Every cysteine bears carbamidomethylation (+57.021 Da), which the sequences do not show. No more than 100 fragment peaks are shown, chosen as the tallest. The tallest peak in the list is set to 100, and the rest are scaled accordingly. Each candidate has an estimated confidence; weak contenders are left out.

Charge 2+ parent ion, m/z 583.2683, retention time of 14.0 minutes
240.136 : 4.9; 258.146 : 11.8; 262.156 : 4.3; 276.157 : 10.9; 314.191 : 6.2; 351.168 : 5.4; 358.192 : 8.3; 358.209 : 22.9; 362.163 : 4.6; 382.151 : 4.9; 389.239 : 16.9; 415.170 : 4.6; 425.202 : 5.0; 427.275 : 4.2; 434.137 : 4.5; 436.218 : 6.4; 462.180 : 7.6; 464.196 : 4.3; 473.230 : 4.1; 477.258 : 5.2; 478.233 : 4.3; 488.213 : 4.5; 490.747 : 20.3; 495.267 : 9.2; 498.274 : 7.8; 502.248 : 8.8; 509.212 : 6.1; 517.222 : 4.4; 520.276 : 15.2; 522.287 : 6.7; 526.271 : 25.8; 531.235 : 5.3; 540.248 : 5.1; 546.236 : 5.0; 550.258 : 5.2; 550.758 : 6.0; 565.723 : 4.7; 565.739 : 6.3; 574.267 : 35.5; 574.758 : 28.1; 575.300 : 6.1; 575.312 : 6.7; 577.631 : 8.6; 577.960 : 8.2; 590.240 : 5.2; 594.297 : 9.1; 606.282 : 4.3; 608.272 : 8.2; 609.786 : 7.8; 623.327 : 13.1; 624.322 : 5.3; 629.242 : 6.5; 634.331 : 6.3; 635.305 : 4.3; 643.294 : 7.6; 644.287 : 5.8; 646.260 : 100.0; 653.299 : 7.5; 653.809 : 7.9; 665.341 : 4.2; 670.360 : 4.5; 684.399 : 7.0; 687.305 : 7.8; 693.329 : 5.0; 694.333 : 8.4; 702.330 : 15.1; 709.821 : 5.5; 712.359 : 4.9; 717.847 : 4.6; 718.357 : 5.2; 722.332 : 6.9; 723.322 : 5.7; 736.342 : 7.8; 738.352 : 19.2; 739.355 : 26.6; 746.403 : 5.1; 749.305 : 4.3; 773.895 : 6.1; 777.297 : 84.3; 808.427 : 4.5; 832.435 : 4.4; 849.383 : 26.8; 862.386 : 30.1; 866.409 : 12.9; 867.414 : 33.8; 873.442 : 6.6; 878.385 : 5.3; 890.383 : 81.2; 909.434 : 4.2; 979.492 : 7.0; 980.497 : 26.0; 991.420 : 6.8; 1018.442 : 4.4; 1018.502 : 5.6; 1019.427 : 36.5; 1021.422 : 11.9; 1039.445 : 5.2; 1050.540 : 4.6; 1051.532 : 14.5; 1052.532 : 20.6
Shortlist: {"MRENDMLEK": "high"}
Explained intensity: 40% | Bond coverage: 6 of 8 | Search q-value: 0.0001
Fragment annotation: 258.146 = y2-H2O, 276.157 = y2, 389.239 = y3, 520.276 = y4, 531.235 = b4, 574.267 = parent-H2O++, 574.758 = parent-NH3++, 629.242 = b5-NH3, 635.305 = y5, 646.260 = b5, 749.305 = a6, 777.297 = b6, 862.386 = a7, 878.385 = y7, 890.383 = b7, 1019.427 = b8

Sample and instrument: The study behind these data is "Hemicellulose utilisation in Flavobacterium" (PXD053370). The sample originates from Flavobacterium sp. F52. Recorded for this sample: strain: DSM2064 (UW101); material: whole cells; medium: minimal A medium with xyloglucan. Proteolysis: trypsin. Measurements were performed with Orbitrap Fusion as the instrument.